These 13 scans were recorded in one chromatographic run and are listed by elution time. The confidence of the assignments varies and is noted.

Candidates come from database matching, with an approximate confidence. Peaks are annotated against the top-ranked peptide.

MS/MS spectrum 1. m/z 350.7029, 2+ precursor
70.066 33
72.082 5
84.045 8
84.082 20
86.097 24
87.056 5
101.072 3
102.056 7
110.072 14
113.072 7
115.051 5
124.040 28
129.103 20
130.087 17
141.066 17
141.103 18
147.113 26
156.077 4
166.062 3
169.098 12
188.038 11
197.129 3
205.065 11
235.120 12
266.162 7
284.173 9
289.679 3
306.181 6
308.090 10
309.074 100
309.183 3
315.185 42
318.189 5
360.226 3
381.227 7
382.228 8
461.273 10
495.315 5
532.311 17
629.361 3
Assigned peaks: none
Peptide: no peptide assigned

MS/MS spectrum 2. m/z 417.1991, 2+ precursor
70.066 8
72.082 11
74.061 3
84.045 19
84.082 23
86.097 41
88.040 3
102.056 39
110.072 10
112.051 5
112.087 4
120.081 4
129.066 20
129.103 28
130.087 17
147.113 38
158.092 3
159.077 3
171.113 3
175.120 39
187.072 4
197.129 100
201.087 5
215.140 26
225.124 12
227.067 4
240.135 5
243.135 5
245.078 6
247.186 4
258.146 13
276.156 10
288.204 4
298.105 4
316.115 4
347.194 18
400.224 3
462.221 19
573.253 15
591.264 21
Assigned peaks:
mz,ion
84.045,immonium E-18
84.082,immonium K-17
86.097,immonium L/I
88.040,immonium D
102.056,a1
129.103,y1-18
130.087,y1-17
147.113,y1
159.077,internal DA-28
187.072,internal DA
201.087,internal AE
215.140,a2
225.124,b2-18
227.067,internal ED-18
243.135,b2
245.078,internal ED
258.146,y2-18
276.156,y2
298.105,internal EDA-18
316.115,internal EDA
347.194,y3
462.221,y4
573.253,y5-18
591.264,y5
Peptide: ELEDAEK (prob. 0.60); or EIEDAEK (prob. 0.30)

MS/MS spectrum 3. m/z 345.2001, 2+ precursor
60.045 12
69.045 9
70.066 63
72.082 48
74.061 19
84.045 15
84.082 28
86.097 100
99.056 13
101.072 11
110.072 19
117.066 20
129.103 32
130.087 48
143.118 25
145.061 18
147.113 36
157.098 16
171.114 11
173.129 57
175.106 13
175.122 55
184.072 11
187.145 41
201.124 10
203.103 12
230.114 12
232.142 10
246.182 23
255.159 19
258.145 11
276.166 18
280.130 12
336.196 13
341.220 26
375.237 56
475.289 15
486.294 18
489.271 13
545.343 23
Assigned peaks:
mz,ion
60.045,immonium S
72.082,immonium V
74.061,immonium T
86.097,immonium L/I
117.066,a2
145.061,b2
175.122,y1
184.072,b3-18
258.145,internal SGI
276.166,y2
336.196,precursor-18^2
375.237,y3
545.343,y5
Peptide: GSGIVTR (prob. 0.55)

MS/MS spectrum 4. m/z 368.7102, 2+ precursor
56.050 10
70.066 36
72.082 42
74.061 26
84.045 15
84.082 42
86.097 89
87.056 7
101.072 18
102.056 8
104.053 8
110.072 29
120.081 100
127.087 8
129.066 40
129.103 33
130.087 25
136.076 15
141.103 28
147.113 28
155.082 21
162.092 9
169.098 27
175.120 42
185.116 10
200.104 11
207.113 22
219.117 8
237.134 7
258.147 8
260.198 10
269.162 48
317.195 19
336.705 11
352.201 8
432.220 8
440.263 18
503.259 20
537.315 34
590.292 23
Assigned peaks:
mz,ion
70.066,immonium P
101.072,a2
129.066,b2
175.120,y1
200.104,b3
269.162,y5^2
352.201,y3-17
440.263,y4
537.315,y5
Peptide: GAAPAPPR (prob. 0.55)

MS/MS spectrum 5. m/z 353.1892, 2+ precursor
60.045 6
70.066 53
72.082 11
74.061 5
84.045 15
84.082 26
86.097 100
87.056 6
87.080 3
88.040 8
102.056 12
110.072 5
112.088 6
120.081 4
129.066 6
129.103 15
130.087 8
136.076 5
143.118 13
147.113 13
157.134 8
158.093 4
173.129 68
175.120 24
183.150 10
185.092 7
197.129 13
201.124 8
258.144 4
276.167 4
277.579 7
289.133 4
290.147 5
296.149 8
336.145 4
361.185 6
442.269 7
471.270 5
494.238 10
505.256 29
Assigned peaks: none
Peptide: not identified

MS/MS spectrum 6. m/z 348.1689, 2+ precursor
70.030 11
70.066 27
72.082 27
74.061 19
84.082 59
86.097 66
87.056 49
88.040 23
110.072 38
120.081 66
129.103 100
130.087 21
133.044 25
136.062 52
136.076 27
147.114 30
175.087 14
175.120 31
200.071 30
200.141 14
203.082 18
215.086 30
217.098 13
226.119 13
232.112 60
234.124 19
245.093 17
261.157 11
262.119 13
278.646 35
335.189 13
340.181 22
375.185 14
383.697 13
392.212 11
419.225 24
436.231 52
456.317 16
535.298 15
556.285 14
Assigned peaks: none
Peptide: none found

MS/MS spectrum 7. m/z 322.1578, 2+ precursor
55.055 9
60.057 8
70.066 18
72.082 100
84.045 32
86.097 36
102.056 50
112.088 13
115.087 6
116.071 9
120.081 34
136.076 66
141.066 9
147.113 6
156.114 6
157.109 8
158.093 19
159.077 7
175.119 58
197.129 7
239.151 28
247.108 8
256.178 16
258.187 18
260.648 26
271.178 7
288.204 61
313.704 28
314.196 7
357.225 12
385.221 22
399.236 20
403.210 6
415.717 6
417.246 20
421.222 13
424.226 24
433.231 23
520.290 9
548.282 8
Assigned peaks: none
Peptide: unassigned

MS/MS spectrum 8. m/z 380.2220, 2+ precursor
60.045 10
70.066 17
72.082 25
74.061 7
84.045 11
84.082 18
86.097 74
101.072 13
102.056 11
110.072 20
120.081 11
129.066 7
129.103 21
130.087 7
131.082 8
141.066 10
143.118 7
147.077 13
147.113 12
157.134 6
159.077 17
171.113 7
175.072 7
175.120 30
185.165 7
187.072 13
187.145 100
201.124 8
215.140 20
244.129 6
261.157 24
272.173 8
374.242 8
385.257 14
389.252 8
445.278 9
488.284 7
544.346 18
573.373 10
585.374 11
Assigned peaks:
mz,ion
60.045,a1
70.066,immonium P
86.097,immonium L/I
147.077,a2
175.072,b2
175.120,y1
272.173,y2
385.257,y3
585.374,y5
Peptide: SSSILPR (prob. 0.40)

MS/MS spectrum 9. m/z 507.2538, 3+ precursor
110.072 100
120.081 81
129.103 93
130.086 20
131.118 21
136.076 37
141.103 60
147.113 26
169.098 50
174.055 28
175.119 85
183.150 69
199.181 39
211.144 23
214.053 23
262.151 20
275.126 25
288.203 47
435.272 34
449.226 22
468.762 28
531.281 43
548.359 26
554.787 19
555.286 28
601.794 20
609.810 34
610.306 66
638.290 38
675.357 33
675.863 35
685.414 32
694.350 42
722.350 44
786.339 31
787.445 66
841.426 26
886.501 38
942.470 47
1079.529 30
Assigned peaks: none
Peptide: unknown

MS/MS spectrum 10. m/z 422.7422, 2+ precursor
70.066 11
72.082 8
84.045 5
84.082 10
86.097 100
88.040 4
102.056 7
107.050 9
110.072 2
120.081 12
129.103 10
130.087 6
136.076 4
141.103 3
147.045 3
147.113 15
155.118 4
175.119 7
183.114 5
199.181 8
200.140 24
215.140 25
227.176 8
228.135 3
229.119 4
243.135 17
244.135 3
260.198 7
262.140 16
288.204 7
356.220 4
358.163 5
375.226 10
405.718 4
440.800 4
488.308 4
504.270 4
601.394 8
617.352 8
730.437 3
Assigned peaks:
mz,ion
84.045,immonium E-18
84.082,immonium K-17
86.097,immonium L/I
88.040,immonium D
102.056,immonium E
129.103,y1-18
130.087,y1-17
147.113,y1
199.181,internal IL-28
200.140,a2
215.140,internal EL-28
227.176,internal IL
228.135,b2
229.119,internal LD
243.135,internal EL
260.198,y2
358.163,internal LDE
504.270,y4
617.352,y5
730.437,y6
Peptide: NILDELK (prob. 0.70); or NILEEVK (prob. 0.15)

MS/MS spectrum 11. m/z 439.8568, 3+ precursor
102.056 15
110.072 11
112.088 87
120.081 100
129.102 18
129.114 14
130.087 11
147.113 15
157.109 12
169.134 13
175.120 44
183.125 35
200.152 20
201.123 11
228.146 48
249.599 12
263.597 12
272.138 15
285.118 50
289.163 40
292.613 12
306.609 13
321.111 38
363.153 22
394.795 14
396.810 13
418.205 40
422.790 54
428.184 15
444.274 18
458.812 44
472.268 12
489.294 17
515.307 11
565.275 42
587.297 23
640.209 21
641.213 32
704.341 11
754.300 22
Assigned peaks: none
Peptide: unassigned

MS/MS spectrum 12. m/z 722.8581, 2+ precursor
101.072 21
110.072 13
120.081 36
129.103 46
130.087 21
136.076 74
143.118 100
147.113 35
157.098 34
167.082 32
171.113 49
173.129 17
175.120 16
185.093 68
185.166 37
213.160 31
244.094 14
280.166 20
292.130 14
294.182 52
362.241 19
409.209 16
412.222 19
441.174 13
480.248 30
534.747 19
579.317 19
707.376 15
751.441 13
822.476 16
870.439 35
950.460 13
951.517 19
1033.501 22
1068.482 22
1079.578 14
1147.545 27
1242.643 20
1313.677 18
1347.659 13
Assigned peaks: none
Peptide: unassigned
Seems to contain ions of: GIVDQSQQAYQEAFEISKK, charge 3, m/z 723.70; its peaks: y1 147.113, b2 171.113, y3 362.241, y7 822.476, y8 951.517, y9 1079.578, y10 1242.643, y11 1313.677

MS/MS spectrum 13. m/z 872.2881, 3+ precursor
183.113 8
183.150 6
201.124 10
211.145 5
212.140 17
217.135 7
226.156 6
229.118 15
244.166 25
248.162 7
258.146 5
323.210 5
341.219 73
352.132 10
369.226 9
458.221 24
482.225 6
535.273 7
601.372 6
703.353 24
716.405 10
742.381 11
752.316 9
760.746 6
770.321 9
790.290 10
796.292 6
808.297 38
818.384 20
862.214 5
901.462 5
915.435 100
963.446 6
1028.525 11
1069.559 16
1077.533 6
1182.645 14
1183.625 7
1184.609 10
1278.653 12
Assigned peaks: none
Peptide: no reliable match

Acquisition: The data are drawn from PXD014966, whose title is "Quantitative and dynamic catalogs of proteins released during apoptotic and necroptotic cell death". The sample material stems from Homo sapiens. Urea denaturation and sonication, DTT reduction, iodoacetamide alkylation, LysC/trypsin overnight digestion, C18 StageTip cleanup; label-free LC-MS/MS on Orbitrap instruments. Recorded for this sample: time: 1 h; method: label-free. The protease used was trypsin. The technique used to fragment the peptides was HCD.